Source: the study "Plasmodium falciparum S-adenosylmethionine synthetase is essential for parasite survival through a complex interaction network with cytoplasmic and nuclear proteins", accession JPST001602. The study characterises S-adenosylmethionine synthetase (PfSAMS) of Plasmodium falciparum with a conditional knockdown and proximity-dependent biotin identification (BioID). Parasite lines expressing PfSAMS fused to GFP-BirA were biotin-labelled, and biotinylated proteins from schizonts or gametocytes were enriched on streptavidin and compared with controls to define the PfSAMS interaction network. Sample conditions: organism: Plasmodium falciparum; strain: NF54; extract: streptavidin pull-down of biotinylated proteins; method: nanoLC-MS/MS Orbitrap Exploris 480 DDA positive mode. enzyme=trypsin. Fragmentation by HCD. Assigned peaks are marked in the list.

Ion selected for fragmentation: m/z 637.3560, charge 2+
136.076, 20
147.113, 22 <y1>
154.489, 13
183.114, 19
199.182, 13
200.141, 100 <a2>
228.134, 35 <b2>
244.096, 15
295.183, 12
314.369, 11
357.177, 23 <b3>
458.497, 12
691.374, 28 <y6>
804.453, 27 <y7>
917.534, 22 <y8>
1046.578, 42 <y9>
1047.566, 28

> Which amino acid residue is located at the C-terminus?
K = lysine.

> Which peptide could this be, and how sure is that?
NIELLSNETLK (99%)

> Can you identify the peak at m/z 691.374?
mz=691.374; ion=y6; description=the last 6 residues (SNETLK), charge 1+

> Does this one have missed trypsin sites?
None present.